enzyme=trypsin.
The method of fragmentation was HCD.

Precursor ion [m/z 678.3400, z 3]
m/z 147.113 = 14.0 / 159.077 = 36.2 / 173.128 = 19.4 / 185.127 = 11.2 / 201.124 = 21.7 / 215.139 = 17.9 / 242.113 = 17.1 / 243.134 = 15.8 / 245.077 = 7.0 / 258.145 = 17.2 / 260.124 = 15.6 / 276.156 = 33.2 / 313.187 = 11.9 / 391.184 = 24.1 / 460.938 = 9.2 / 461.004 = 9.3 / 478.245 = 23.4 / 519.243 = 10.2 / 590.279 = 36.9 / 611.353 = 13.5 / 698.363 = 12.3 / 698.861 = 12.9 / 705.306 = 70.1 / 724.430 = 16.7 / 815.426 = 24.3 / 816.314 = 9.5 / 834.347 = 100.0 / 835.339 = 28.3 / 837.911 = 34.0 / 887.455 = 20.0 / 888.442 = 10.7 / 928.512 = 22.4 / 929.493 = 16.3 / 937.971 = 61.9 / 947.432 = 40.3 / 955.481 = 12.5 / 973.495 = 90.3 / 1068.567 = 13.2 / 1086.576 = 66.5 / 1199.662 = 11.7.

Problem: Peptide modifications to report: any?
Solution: Yes, the peptide is modified: deamidation on Q12.

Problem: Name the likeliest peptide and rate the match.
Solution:
* SATVTRLEDLLQ[Deamidated]DAQDEK	near certain

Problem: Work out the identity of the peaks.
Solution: y7 (834.347) | b9 (973.495) | y6 (705.306) | b10 (1086.576) | y16^2 (937.971) | y8 (947.432) | y5 (590.279) | b2 (159.077) | y14^2 (837.911) | y2 (276.156) | y3 (391.184) | b9-H2O^2 (478.245) | int TV (201.124) | y15^2 (887.455) | int TV-CO (173.128) | int LE-CO (215.139) | y2-H2O (258.145) | b3-H2O (242.113) | int LE (243.134) | b3 (260.124) | y1 (147.113) | b10-H2O (1068.567) | b9-H2O (955.481) | b11 (1199.662) | y4 (519.243) | int ED (245.077)

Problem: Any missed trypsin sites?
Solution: 1 (after R6).

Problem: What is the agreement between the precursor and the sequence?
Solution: Taking 678.3393 as the calculated m/z, the error equals +1.0 ppm.